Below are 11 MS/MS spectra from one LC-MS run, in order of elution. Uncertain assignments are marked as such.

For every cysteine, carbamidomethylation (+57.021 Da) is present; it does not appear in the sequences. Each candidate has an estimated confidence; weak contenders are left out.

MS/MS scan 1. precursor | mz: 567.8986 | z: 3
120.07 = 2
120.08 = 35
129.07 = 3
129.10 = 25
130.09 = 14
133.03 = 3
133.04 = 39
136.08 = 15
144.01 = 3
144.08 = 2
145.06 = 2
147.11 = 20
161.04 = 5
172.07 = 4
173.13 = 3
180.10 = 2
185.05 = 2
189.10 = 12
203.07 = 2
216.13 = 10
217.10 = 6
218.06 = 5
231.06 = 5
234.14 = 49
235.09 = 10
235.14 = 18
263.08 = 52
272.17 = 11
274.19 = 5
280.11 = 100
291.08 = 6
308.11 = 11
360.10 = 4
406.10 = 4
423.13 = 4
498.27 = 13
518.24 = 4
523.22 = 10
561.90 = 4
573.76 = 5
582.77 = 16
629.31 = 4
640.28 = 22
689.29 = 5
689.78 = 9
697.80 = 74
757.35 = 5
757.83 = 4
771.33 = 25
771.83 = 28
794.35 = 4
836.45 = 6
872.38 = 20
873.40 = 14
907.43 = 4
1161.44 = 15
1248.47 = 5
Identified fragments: y1 +K (147.11); y2 +S (234.14); y4 +CE (523.22); y6 +RD (794.35); y7 +I (907.43); y8^2+ +Q (518.24); y9^2+ +E (582.77); y10^2+ +D (640.28); y11^2+ +D (697.80); y12^2+ +F (771.33); b2 +CF (308.11); b3 +D (423.13); y1-H2O (129.10); y1-NH3 (130.09); y2-H2O (216.13); y9-H2O^2+ (573.76); a1 (133.04); a2 (280.11); prec-H2O^3+ (561.90); internal-DD-CO (203.07); internal-DD (231.06); internal-DDE (360.10); Imm-F (120.08)
Rank 1: CFDDEQIRDCESK [0.99]
Cleavages seen: 10 of 12 | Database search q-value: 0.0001 | Order not fixed by the main ion series: R8-D9, C10-E11

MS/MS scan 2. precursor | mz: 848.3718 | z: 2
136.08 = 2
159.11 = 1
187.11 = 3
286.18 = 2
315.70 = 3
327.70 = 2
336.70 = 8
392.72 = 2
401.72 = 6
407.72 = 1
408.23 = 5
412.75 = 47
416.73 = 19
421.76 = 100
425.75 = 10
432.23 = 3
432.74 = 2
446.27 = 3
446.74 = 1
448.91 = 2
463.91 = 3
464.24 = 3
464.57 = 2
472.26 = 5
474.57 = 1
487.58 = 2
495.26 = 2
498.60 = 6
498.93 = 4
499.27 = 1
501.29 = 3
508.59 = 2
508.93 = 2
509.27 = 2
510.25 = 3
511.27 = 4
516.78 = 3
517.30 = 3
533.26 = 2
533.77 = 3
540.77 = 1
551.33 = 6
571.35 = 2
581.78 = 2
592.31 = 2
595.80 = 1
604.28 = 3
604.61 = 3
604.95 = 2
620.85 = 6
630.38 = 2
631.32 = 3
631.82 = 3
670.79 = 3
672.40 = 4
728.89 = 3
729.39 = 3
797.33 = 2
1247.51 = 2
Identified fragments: y7 (797.33); y11 (1247.51); b2 +SV (187.11); b3 +V (286.18); a2 (159.11); Imm-Y (136.08)
Rank 1: SVVYYDTATTCCAGK [0.90]
Cleavages seen: 4 of 14 | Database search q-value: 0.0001 | Protein match: Uncharacterized protein (THAPSDRAFT_24564, B8CAS8) | Order not fixed by the main ion series: S1-V2, Y5-A8, T9-K15

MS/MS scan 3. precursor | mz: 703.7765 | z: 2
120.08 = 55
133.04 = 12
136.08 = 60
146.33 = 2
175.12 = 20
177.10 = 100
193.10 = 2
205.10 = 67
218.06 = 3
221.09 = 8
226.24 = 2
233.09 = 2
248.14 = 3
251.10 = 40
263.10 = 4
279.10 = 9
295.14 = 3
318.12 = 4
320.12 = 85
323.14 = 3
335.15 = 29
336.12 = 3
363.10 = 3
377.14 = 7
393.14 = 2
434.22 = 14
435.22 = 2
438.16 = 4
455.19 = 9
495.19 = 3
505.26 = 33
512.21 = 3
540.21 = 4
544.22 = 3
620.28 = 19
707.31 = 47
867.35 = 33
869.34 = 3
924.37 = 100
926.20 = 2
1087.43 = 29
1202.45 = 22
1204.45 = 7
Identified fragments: y1 +R (175.12); y2 +C (335.15); y3 +V (434.22); y4 +A (505.26); y5 +D (620.28); y6 +S (707.31); y7 +C (867.35); y8 +G (924.37); y9 +Y (1087.43); y9^2+ (544.22); y10 +D (1202.45); b2 +GF (205.10); b3 +D (320.12); b5 +YG (540.21); y2-NH3 (318.12); a2 (177.10); a5 (512.21); internal-YG-CO (193.10); internal-GC (218.06); internal-YG (221.09); internal-DY-CO (251.10); internal-FD (263.10); internal-DY (279.10); internal-DYG (336.12); internal-CSD (363.10); Imm-F (120.08); Imm-C(cam) (133.04); Imm-Y (136.08)
Rank 1: GFDYGCSDAVCR [0.99]
Cleavages seen: 10 of 11 | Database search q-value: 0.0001 | Order not fixed by the main ion series: G1-F2

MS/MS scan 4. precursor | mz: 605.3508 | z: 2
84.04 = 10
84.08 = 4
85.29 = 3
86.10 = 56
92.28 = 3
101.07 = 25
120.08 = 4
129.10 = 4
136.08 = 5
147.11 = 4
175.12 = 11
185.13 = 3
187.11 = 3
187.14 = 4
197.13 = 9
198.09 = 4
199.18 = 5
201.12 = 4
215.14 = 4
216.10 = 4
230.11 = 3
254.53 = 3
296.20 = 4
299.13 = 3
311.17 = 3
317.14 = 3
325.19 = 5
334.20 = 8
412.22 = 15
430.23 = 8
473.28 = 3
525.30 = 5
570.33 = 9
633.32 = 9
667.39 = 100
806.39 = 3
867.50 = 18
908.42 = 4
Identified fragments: y1 +R (175.12); y4 +GLQ (473.28); y5 +P (570.33); y6 +P (667.39); y6^2+ (334.20); y8 +SL (867.50); b2 +LT (215.14); b4 +QS (430.23); b2-H2O (197.13); b3-H2O (325.19); b4-H2O (412.22); b5-H2O (525.30); a2 (187.14); internal-QS-H2O (198.09); internal-SL (201.12); internal-QS (216.10); internal-TQ (230.11); internal-TQS-H2O (299.13); internal-TQS (317.14); Imm-Q-NH3 (84.04); Imm-L/I (86.10); Imm-Q (101.07)
Rank 1: LTQSLPPGLQR [0.99]
Cleavages seen: 7 of 10 | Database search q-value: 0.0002 | Protein match: RL38, ribosomal protein 38 60S large ribosomal subunit (RL38, B8BTA6) | Order not fixed by the main ion series: L1-T2, G8-Q10

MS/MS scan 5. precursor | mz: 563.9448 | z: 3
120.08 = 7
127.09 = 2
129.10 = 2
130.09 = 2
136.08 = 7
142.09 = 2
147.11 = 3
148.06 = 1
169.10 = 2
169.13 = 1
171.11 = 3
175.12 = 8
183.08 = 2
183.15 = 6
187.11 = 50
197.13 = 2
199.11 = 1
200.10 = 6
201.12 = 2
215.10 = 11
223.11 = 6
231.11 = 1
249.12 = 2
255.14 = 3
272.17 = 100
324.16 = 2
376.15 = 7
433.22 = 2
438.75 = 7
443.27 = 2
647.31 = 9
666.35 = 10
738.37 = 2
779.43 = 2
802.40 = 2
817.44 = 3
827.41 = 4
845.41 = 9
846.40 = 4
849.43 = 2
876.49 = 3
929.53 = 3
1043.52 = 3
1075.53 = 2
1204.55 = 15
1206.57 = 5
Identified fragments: y1 +R (175.12); y2 +P (272.17); y12^2+ (738.37); b2 +DV (215.10); b5 +EFR (647.31); b5^2+ (324.16); b7 +PT (845.41); b9 +PT (1043.52); y2-NH3 (255.14); a2 (187.11); internal-PT-CO (171.11); internal-PT (199.11); internal-PYD (376.15); internal-EFR (433.22); Imm-F (120.08); Imm-Y (136.08)
Rank 1: DVEFRPTPTPYDPR [0.90]
Cleavages seen: 6 of 13 | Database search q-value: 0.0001 | Order not fixed by the main ion series: D1-V2, E3-R5, P6-T7, P8-T9, P10-D12

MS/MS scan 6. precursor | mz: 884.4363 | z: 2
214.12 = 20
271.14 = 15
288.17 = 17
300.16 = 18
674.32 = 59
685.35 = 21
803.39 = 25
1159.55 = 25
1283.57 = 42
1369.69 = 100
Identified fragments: y5 (674.32); y6 +E (803.39); y9 +ENI (1159.55); y11 +PI (1369.69); y11^2+ (685.35); b2 +VN (214.12); b3 +G (271.14)
Rank 1: VNGQPIENIEPECLR [0.90]
Cleavages seen: 6 of 14 | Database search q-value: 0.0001 | Protein match: RS16, ribosomal protein 16 40S small ribosomal subunit (RS16, B8BZD7) | Order not fixed by the main ion series: V1-N2, P5-I6, E7-I9, P11-R15

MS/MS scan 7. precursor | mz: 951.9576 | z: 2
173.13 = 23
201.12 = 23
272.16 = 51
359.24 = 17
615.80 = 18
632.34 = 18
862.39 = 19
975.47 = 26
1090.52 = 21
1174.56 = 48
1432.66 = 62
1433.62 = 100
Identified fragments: y3 +LAR (359.24); y6 +GTD (632.34); y8 +DD (862.39); y9 +L (975.47); y14 (1432.66); b2 +SL (201.12); b3 +A (272.16); a2 (173.13)
Rank 1: SLAAQGGDIDLDDGTDLAR [0.90]
Cleavages seen: 7 of 18 | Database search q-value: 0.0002 | Protein match: Coatomer subunit beta (COP2, B8C072) | Order not fixed by the main ion series: S1-L2, A4-Q5, G6-D10, G14-D16, L17-R19

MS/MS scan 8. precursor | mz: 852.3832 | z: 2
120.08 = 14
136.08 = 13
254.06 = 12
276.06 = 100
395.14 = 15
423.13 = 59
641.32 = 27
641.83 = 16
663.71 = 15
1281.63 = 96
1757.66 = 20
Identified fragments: y13 (1281.63); y13^2+ (641.32); b2 +CD (276.06); b3 +F (423.13); a3 (395.14); Imm-F (120.08); Imm-Y (136.08)
Rank 1: CDFPGGSSADLYSSIK [0.60] / something unlisted [0.40]

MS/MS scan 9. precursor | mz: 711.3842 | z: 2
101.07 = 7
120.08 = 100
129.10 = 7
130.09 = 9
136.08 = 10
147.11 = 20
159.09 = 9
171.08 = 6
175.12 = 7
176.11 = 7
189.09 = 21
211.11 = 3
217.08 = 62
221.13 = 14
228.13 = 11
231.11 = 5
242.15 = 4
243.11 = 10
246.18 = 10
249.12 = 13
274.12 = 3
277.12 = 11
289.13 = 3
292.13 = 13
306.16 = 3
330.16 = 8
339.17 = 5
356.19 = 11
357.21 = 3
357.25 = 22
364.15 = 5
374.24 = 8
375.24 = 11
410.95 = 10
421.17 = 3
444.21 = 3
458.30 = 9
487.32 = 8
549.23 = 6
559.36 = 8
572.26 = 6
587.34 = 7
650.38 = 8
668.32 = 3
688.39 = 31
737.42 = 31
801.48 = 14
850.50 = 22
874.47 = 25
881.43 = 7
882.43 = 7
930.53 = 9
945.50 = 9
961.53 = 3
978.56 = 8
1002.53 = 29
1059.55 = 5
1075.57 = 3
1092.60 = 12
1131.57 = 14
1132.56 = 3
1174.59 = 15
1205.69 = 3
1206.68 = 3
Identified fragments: y1 +K (147.11); y2 +V (246.18); y3 +Q (374.24); y4 +L (487.32); y5 +Y (650.38); y6 +S (737.42); y7 +L (850.50); y8 +Q (978.56); y9 +N (1092.60); y10 +L (1205.69); b2 +SE (217.08); b3 +L (330.16); b4 +N (444.21); b5 +Q (572.26); y1-H2O (129.10); y1-NH3 (130.09); y3-NH3 (357.21); y8-NH3 (961.53); y9-NH3 (1075.57); b6-NH3 (668.32); a2 (189.09); internal-LNQ (356.19); Imm-Q (101.07); Imm-Y (136.08)
Rank 1: SELNQLSYLQVK [0.99]
Cleavages seen: 10 of 11 | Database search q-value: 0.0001 | Protein match: Oxygen-evolving enhancer protein 1 (PsbO, B8C4I5) | Order not fixed by the main ion series: S1-E2
Apparently also in the isolation window: SGFEGAWTETPLK, charge 2, m/z 711.85; its peaks: b3 (292.13); y3 (357.25); b4 (421.17); y4 (458.30); b6 (549.23); y5 (587.34); y7 (874.47); y8 (945.50); y9 (1002.53)

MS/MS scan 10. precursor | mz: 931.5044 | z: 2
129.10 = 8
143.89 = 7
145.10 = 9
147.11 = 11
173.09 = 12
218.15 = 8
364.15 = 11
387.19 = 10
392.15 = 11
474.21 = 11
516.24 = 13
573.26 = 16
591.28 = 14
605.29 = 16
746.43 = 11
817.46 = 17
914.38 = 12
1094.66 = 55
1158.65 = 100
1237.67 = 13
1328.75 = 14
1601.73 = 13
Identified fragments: y1 +K (147.11); y10 (1158.65); y12 +GI (1328.75); b2 +TA (173.09); b4 +VD (387.19); b6 +FG (591.28); y1-H2O (129.10); b5-H2O (516.24); b6-H2O (573.26); a2 (145.10)
Rank 1: TAVDFGIPLLTNM[Oxidation]NLVK [0.90]
Cleavages seen: 6 of 16 | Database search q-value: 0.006 | Protein match: Carbamoyl phosphate synthase arginine-specific large chain (THAPSDRAFT_40323, B8BZG0) | Order not fixed by the main ion series: T1-A2, V3-D4, P8-V16

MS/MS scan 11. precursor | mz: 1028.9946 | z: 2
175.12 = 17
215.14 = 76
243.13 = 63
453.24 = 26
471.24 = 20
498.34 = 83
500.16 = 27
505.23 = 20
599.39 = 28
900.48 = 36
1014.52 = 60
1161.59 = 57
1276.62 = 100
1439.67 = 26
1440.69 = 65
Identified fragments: y1 +R (175.12); y4 +PII (498.34); y5 +T (599.39); y8 +GDE (900.48); y9 +N (1014.52); y10 +F (1161.59); y11 +D (1276.62); y12 +Y (1439.67); b2 +EL (243.13); b4 +LD (471.24); b4-H2O (453.24); a2 (215.14)
Rank 1: ELLDFYDFNGDETPIIR [0.99]
Cleavages seen: 10 of 16 | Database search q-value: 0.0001 | Protein match: Elongation factor Tu, chloroplastic (THAPSDRAFT_269616, B8CA96) | Order not fixed by the main ion series: E1-L2, L3-D4, G10-E12, P14-I16

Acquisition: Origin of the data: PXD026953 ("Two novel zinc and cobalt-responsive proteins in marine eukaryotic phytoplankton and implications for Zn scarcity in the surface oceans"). Conditions of this sample: organism: Thalassiosira pseudonana; strain: CCMP1335; material: whole cells; treatment: zinc added (no cobalt); time: log phase; medium: EDTA-buffered trace metal seawater medium. Peptides were generated by digestion with trypsin. Instrument | Q Exactive.